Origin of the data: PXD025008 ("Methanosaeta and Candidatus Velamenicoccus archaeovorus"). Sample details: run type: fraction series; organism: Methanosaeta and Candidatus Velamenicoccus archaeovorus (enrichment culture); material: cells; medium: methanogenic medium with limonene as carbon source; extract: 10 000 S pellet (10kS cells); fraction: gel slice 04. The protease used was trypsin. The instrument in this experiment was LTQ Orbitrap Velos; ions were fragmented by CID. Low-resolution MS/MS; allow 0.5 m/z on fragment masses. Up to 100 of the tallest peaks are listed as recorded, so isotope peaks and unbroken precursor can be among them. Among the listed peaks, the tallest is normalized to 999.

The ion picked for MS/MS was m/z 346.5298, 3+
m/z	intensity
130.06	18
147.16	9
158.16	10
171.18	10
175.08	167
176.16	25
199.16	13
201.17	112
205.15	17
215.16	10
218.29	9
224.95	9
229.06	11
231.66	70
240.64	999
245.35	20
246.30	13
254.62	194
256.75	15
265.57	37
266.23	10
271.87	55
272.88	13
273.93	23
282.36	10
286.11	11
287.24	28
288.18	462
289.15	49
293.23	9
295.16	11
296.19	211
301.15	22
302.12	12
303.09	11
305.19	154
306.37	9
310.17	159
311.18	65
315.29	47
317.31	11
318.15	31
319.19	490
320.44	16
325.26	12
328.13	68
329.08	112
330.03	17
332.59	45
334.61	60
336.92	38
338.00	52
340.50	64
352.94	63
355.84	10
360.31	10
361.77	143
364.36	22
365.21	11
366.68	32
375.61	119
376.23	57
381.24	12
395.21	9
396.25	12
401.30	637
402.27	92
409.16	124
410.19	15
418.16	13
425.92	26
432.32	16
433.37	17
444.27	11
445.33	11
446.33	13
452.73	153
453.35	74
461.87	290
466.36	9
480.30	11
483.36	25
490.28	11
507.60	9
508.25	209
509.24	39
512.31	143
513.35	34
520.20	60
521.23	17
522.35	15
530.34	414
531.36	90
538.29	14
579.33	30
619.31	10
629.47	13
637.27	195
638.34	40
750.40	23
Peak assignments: 401.30 is y(3), 319.19 is b(6) 2+, 288.18 is y(2), 530.34 is y(4), 461.87 is y(8) 2+, 508.25 is b(5), 637.27 is b(6), 254.62 is b(5) 2+, 175.08 is y(1), 310.17 is b(3) or b(6)-H2O 2+, 452.73 is y(8)-H2O 2+, 512.31 is y(4)-H2O, 409.16 is b(4), 375.61 is b(7) 2+, 201.17 is y(3) 2+, 402.27 is y(3) isotope, 531.36 is y(4) isotope, 315.29 is y(5) 2+, 638.34 is b(6) isotope, 509.24 is b(5) isotope, 265.57 is y(4) 2+, 513.35 is y(4)-H2O isotope, 750.40 is b(7), 410.19 is b(4) isotope
Candidate: DGHVVELLR
Certainty: 99%
Mods: none; Theoretical neutral mass: 1036.5665 Da; Bond coverage: 6 of 8; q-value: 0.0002; Precursor neutral mass: 1036.568 Da; Residues the ladder does not order: G2-V4